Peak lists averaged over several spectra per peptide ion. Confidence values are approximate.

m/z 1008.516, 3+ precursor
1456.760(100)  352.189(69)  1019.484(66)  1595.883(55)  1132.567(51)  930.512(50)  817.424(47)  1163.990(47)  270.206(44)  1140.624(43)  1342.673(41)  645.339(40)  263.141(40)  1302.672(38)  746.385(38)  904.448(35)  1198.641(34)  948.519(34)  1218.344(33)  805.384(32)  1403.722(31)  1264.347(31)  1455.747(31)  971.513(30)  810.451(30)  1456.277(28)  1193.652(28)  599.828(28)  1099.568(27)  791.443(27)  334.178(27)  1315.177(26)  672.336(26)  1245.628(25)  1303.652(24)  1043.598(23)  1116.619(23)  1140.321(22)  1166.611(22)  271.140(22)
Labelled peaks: y7 = 645.339 | y8 +T = 746.385 | y9 +A = 817.424 | y10 +L = 930.512 | y11 +I = 1043.598 | y16 = 1595.883 | y25++ = 1315.177 | y28++ +PSV = 1456.760 | y28+++ = 971.513
Peptide call: Q(-17.03)PSVELSN(+0.98)ALMHHPDINLILATGGPGMVK, 0.85
Formula: C133H215N35O41S2
Theoretical neutral mass: 3022.5256 Da

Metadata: Organism of origin: Escherichia coli. Fragmented by HCD.